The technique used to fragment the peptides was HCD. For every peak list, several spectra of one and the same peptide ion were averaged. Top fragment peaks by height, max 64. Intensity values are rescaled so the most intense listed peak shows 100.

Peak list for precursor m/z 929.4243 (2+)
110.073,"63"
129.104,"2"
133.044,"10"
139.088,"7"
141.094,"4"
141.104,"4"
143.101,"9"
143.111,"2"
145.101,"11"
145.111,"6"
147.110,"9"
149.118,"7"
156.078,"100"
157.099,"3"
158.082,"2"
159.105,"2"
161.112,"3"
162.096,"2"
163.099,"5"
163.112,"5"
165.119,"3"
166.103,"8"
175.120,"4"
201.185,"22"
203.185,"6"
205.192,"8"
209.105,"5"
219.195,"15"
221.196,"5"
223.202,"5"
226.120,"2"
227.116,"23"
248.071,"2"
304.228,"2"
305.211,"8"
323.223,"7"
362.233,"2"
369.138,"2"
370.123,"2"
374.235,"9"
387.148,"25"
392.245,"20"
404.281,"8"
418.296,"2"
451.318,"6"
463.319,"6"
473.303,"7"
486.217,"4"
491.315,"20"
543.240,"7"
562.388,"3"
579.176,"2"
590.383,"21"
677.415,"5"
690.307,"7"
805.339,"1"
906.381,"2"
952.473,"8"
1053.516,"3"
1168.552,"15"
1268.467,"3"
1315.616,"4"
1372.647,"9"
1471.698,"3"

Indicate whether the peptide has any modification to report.
Yes, the peptide carries an iTRAQ 8-plex tag on the N-terminus, carbamidomethylation on C5 and carbamidomethylation on C12.

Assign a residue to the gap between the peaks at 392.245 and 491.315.
The gap amounts to 99.070; the matching residue is valine (V) at residue mass 99.068.

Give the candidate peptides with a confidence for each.
- (itraq8)-SVVSC(cam)DTDFGVC(cam)AH - confident

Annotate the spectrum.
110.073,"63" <imm H>
129.104,"2" <internal GV-CO>
133.044,"10" <imm C(cam)>
139.088,"7" <unassigned>
141.094,"4" <unassigned>
141.104,"4" <unassigned>
143.101,"9" <unassigned>
143.111,"2" <unassigned>
145.101,"11" <unassigned>
145.111,"6" <unassigned>
147.110,"9" <unassigned>
149.118,"7" <unassigned>
156.078,"100" <y1>
157.099,"3" <internal GV>
158.082,"2" <unassigned>
159.105,"2" <unassigned>
161.112,"3" <unassigned>
162.096,"2" <unassigned>
163.099,"5" <unassigned>
163.112,"5" <unassigned>
165.119,"3" <unassigned>
166.103,"8" <unassigned>
175.120,"4" <unassigned>
201.185,"22" <unassigned>
203.185,"6" <unassigned>
205.192,"8" <unassigned>
209.105,"5" <y2-H2O>
219.195,"15" <unassigned>
221.196,"5" <unassigned>
223.202,"5" <unassigned>
226.120,"2" <unassigned>
227.116,"23" <y2>
248.071,"2" <internal SC(cam)>
304.228,"2" <unassigned>
305.211,"8" <whole tag>
323.223,"7" <unassigned>
362.233,"2" <unassigned>
369.138,"2" <y3-H2O>
370.123,"2" <unassigned>
374.235,"9" <unassigned>
387.148,"25" <y3>
392.245,"20" <b1>
404.281,"8" <unassigned>
418.296,"2" <unassigned>
451.318,"6" <unassigned>
463.319,"6" <a2>
473.303,"7" <b2-H2O>
486.217,"4" <y4>
491.315,"20" <b2>
543.240,"7" <y5>
562.388,"3" <a3>
579.176,"2" <unassigned>
590.383,"21" <b3>
677.415,"5" <b4>
690.307,"7" <y6>
805.339,"1" <y7>
906.381,"2" <y8>
952.473,"8" <b6>
1053.516,"3" <b7>
1168.552,"15" <b8>
1268.467,"3" <y11>
1315.616,"4" <b9>
1372.647,"9" <b10>
1471.698,"3" <b11>

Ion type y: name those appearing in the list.
y1, y2, y3, y4, y5, y6, y7, y8 and y11.